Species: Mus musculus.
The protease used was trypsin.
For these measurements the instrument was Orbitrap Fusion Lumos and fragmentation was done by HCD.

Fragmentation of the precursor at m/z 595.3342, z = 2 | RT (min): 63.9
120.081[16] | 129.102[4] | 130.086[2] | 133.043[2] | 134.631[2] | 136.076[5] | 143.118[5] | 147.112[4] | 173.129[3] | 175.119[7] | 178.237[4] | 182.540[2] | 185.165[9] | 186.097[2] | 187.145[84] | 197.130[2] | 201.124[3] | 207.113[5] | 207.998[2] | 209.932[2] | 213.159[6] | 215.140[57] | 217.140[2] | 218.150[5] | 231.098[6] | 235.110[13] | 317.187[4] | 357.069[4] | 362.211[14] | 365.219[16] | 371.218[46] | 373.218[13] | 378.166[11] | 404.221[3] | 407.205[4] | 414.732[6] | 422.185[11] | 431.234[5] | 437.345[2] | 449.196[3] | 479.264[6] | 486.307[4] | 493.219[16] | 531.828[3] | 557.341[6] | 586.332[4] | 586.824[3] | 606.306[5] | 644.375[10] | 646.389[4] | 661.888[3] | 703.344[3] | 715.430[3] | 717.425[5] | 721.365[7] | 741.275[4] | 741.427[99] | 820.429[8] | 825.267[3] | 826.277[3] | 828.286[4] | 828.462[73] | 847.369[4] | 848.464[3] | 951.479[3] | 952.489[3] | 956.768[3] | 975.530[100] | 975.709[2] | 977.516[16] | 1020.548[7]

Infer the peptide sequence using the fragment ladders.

The precursor at m/z 595.3342, charge 2+, has a neutral mass of 1188.654 Da.

We read the y series from the C-terminus, starting from water plus a proton (19.018):
y1 175.119: +156.101 = R
y3 373.218: +198.099 = a gap consistent with P + T
y4 486.307: +113.089 = L/I
y5 557.341: +71.034 = A
y6 644.375: +87.034 = S
y7 741.427: +97.052 = P
y8 828.462: +87.035 = S
y9 975.530: +147.068 = F
Between the last y ion and the whole peptide (MH+): 214.13 = a gap consistent with L/I + T

b ions in order from the N-terminus, measured from a proton (1.007):
b2 215.140: +214.133 = a gap consistent with L/I + T
b3 362.211: +147.071 = F

That gives (214.133 Da)FSPSAL(198.099 Da)R; these steps do not settle the rest. Mass does not tell L from I, so L stands for either.

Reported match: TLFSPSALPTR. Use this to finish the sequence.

214.133 Da is TL, whose residues add up to 214.132.
198.099 Da is PT, whose residues add up to 198.100.
Whole peptide: calculated 1188.650 Da, measured 1188.654.

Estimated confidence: very high, 99%
Fragment matches: imm(F) at 120.08, y1 at 175.12, a2 at 187.15, b2-H2O at 197.13, internal FS-CO at 207.11, b2 at 215.14, internal FS at 235.11, b3 at 362.21, y7++ at 371.22, y3 at 373.22, y8++ at 414.73, b4-H2O at 431.23, y9-H2O++ at 479.26, y4 at 486.31, y5 at 557.34, precursor-H2O++ at 586.33, precursor-NH3++ at 586.82, y6 at 644.38, y7 at 741.43, y8 at 828.46, y9 at 975.53